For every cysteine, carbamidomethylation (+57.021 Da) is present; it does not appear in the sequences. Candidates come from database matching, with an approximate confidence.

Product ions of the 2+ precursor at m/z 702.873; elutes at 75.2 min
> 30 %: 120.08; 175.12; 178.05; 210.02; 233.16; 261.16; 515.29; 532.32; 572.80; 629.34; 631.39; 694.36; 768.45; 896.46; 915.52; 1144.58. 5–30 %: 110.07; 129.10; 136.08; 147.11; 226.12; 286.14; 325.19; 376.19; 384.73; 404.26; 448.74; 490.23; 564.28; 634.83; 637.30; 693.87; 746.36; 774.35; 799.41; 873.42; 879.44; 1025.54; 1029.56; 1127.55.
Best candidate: FLDNFHVQTKR (confidence 0.99)
Modifications: none; Matched intensity: 74%; Cleavages seen: 9 of 10; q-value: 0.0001; Residues the ladder does not order: T9-K10
Explained peaks:
m/z 768.45: y6
m/z 233.16: a2
m/z 120.08: F immonium
m/z 1144.58: y9
m/z 631.39: y5
m/z 572.80: y9++
m/z 175.12: y1
m/z 532.32: y4
m/z 694.36: parent-NH3++
m/z 515.29: y8++
m/z 261.16: b2
m/z 629.34: y10++
m/z 915.52: y7
m/z 384.73: y6++
m/z 404.26: y3
m/z 774.35: b6
m/z 746.36: a6
m/z 110.07: H immonium
m/z 1029.56: y8
m/z 564.28: y9-NH3++
m/z 873.42: b7
m/z 693.87: parent-H2O++
m/z 1127.55: y9-NH3
m/z 376.19: b3
m/z 637.30: b5
m/z 490.23: b4

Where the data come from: Sampled organism(s): Arabidopsis thaliana. Flower buds lysed in Tris/NaCl/Triton buffer; anti-GFP (or anti-HA control) magnetic microbead IP on MACS columns; on-bead elution, trypsin digestion; nanoLC-MS/MS on EASY-nLC 1000 with Q Exactive Plus. Sample conditions: strain: Col-0; material: flower buds. Digest: trypsin.